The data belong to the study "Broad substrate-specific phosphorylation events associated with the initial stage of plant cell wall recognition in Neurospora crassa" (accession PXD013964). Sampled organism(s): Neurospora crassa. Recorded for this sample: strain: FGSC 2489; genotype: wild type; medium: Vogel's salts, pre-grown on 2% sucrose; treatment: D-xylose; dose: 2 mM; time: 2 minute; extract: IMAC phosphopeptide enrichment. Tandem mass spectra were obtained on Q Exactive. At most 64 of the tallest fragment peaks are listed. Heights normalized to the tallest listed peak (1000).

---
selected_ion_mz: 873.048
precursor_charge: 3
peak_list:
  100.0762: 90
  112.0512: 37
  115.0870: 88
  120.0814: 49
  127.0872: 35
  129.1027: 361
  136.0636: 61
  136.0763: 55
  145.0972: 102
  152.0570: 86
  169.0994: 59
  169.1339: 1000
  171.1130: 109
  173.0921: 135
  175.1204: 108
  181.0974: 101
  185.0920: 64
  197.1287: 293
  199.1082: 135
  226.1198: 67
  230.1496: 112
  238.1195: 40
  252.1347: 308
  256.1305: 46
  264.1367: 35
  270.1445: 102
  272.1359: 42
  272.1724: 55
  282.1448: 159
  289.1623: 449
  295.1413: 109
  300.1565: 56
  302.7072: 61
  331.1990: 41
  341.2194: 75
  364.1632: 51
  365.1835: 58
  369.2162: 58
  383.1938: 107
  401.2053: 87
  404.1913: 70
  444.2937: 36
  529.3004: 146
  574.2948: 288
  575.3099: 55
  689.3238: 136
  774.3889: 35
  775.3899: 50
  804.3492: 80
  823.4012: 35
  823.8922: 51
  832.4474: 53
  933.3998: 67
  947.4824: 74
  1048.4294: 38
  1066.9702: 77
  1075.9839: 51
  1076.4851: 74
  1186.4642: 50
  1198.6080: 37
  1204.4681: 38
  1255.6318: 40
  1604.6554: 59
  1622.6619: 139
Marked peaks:
136.0763  imm Y
145.0972  a2
173.0921  b2
175.1204  y1
238.1195  int PAS-H2O
252.1347  b3-H2O
256.1305  int PAS
270.1445  b3
272.1359  y2-NH3
282.1448  int PTT-H2O
289.1623  y2
300.1565  int PTT
331.1990  int TTK
341.2194  a4
369.2162  b4
401.2053  int PTTT
404.1913  y3
529.3004  int PTTTK
574.2948  y5
689.3238  y6
804.3492  y7
933.3998  y8
1048.4294  y9
1075.9839  y20-H3PO4^2
1076.4851  y20-H3PO4^2 isotope
1204.4681  y11-H3PO4
1622.6619  y15-H3PO4
Ranking:
#1 ATPVPTTTKPASYS[Phospho]SDEDDGIDNR	weak
#2 ATPVPTTTKPASYSS[Phospho]DEDDGIDNR	weak
#3 ATPVPTTTKPAS[Phospho]YSSDEDDGIDNR	very weak